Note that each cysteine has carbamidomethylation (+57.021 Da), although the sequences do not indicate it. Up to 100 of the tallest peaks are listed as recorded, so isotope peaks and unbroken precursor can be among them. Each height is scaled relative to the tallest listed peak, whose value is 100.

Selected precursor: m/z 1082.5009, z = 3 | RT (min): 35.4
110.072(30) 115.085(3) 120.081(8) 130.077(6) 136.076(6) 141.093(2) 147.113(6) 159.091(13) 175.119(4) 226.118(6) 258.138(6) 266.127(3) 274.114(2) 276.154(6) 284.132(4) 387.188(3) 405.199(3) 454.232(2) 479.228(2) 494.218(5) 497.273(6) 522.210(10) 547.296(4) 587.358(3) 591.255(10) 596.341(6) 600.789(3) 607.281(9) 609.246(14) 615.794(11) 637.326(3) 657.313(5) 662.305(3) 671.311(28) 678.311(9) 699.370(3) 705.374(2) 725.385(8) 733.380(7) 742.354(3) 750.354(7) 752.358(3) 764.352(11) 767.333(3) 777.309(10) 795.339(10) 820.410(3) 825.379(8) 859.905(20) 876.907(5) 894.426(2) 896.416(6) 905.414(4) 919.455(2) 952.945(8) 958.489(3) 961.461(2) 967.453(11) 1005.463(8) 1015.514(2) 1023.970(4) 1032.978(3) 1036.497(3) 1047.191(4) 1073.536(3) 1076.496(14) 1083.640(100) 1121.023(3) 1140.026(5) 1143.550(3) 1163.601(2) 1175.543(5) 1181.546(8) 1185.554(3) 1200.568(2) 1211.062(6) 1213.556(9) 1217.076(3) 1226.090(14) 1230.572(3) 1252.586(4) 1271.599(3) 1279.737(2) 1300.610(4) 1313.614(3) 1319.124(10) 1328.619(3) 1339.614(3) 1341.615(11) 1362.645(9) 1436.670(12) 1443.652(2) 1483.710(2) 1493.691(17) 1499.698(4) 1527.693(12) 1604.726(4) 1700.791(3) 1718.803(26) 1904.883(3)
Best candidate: (+26.02)-DGWHSWPIAHQWPQGPSAVDAAFSWEEK (tentative)
Annotation:
- 110.072: immonium H
- 120.081: immonium F
- 147.113: y1
- 159.091: immonium W
- 226.118: internal PQ
- 266.127: internal HQ
- 276.154: y2
- 387.188: y3-H2O
- 405.199: y3
- 494.218: a4
- 522.210: b4
- 547.296: internal PIAHQ
- 607.281: b10²⁺
- 609.246: b5
- 662.305: b11-H2O²⁺
- 671.311: b11²⁺
- 678.311: y5
- 733.380: internal PIAHQW
- 764.352: b12²⁺
- 777.309: b6-H2O
- 825.379: y6
- 859.905: y16²⁺
- 876.907: b14²⁺
- 896.416: y7
- 905.414: b15²⁺
- 952.945: y17²⁺
- 967.453: y8
- 1005.463: b8
- 1023.970: b18-H2O²⁺
- 1032.978: b18²⁺
- 1076.496: b9
- 1121.023: y20²⁺
- 1140.026: b20²⁺
- 1175.543: b21²⁺
- 1181.546: y10
- 1185.554: a10
- 1211.062: b22²⁺
- 1213.556: b10
- 1217.076: y22-H2O²⁺
- 1226.090: y22²⁺
- 1252.586: y11
- 1313.614: a11
- 1319.124: y23²⁺
- 1339.614: y12
- 1341.615: b11
- 1362.645: y24²⁺
- 1436.670: y13
- 1493.691: y14
- 1499.698: a12
- 1527.693: b12
- 1604.726: y15-NH3
- 1700.791: y16-H2O
- 1718.803: y16
- 1904.883: y17

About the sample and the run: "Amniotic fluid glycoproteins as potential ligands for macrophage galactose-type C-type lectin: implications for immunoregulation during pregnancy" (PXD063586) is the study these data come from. Organism(s): Homo sapiens. Experimental condition: material: amniotic fluid. The digestion used trypsin. Measured on Orbitrap Exploris 480.